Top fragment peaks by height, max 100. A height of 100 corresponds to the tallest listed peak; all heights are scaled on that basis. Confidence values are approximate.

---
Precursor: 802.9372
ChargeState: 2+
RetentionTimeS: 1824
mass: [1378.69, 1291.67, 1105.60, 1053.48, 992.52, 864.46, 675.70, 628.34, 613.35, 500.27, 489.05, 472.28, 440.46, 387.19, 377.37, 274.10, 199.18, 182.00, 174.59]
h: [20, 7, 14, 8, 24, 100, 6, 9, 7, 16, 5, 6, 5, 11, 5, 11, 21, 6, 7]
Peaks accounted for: 199.18 = a2 | 274.10 = int SGE | 387.19 = int ISGE | 472.28 = a5 | 500.27 = b5 | 613.35 = b6 | 864.46 = y8 | 992.52 = y9 | 1105.60 = y10 | 1291.67 = y12 | 1378.69 = y13
What it could be:
#1 LISGELQPTSGTVFR (confidence 90%)
Monoisotopic mass: 1603.8570 Da; Intensity explained: 82%; Bond coverage: 5 of 14; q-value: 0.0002; Measured neutral mass: 1603.860 Da; Residues the ladder does not order: G4-E5, P8-R15

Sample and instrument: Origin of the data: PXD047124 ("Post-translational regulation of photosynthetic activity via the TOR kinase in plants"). The biological material was derived from Nicotiana benthamiana. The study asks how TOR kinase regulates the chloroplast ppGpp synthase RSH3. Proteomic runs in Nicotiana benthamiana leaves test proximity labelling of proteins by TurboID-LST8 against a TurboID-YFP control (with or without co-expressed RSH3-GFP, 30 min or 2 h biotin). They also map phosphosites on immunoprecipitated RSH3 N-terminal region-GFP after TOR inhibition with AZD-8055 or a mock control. Conditions of this sample: material: leaf; treatment: biotin labelling; extract: streptavidin enrichment of biotinylated proteins. Protein digestion was performed with trypsin. How were the spectra acquired? On Q Exactive, using HCD.